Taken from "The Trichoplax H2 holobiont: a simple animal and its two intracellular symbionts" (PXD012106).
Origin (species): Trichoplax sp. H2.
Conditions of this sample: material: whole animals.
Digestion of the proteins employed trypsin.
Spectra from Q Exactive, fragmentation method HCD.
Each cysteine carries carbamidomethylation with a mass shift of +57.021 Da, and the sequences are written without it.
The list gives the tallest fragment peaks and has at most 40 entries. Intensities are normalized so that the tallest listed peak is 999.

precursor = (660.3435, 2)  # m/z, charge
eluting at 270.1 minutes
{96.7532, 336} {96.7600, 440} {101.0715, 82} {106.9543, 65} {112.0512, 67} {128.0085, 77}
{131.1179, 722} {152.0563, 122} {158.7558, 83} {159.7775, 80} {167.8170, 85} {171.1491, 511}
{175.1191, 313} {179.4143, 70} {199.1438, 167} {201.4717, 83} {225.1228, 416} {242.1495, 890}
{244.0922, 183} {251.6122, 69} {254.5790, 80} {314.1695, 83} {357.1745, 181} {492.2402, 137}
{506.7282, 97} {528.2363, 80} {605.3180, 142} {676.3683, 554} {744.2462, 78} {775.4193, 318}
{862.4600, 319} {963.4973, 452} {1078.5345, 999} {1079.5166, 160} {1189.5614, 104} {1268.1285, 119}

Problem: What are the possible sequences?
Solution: LQDTSVALTSER (99%)

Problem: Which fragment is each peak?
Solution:
1078.5345: y10
242.1495: b2
676.3683: y6
963.4973: y9
225.1228: b2-NH3
862.4600: y8
775.4193: y7
175.1191: y1
244.0922: int. QD
357.1745: b3
605.3180: y5
492.2402: y4
1189.5614: y11-NH3
101.0715: imm Q
528.2363: b5-NH3

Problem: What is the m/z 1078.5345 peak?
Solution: The peak at m/z 1078.5345 comes from y10, that is, the last 10 residues (DTSVALTSER), charge 1+.

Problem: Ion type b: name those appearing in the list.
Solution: b2 and b3.

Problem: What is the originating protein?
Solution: Pre-mRNA-processing factor 19 (TRIADDRAFT_64168, B3S516, Trichoplax adhaerens), residues 172 to 183.